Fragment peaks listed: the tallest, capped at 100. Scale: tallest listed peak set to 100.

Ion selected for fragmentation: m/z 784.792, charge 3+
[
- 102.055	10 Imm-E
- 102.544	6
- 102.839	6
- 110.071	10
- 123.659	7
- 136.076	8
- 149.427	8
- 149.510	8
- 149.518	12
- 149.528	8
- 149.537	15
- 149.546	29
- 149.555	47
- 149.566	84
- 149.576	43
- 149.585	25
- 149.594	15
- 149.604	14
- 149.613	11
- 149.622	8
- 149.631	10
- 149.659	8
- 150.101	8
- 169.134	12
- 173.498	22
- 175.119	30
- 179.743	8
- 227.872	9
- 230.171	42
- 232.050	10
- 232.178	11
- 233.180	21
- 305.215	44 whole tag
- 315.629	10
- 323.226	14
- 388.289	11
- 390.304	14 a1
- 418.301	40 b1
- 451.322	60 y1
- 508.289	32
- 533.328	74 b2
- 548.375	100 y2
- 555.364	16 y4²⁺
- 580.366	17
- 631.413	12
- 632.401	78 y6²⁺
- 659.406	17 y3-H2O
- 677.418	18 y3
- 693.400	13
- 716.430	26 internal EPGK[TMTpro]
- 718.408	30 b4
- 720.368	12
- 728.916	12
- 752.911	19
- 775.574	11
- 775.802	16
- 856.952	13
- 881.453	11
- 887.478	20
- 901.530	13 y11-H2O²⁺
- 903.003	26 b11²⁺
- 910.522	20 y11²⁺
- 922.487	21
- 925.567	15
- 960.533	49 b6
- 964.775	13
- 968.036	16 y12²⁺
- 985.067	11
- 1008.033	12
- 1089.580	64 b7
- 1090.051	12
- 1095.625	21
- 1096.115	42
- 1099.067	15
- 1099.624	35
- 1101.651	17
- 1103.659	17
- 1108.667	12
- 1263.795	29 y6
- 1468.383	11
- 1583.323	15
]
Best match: [TMTpro]-IDQGLEEPGK[TMTpro]EPK[TMTpro] [99%]
Modifications: a TMTpro tag on the N-terminus, a TMTpro tag on K10 and a TMTpro tag on K13
Chemical formula: C86[13C]21H177N19[15N]6O32
Monoisotopic mass: 2351.3518 Da
Explained intensity: 42%
Cleavages seen: 9 of 12
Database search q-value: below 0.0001
Protein: Nestin (Nes, Q6P5H2)
Observed mass: 2351.354 Da
Stretches of unproven order: Q3-G4, L5-E6, P8-G9

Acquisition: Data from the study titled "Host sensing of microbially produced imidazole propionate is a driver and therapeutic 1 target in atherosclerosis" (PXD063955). Sample from Mus musculus. The protein sample was treated with trypsin for digestion. The peptide ions were fragmented by HCD; the mass spectrometer was Orbitrap Fusion.